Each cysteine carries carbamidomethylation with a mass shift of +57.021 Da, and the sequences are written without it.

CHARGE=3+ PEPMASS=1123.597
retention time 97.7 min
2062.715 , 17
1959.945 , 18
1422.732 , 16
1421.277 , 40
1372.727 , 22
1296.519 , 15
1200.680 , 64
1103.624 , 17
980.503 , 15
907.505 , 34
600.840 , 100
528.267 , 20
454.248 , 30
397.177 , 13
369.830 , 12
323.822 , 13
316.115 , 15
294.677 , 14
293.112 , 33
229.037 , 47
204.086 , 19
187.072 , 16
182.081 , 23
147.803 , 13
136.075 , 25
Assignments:
907.505: y9
454.248: y9 2+
1103.624: y11
1200.680: y12
600.840: y12 2+
1372.727: y26 2+
1421.277: y27 2+
528.267: b5
Peptide: LPSTEPPPQGRPEFWAPAPLPPVPPPVPSGTR
Est. probability: 0.60
Also possible: none of these (0.40)

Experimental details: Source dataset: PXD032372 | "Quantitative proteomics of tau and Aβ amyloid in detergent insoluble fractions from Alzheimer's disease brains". Sample species: Homo sapiens. Conditions of this sample: material: frontal cortex; clinical group: Alzheimer's disease. Digestion enzyme: trypsin. Acquisition details: instrument Orbitrap Eclipse, fragmentation HCD.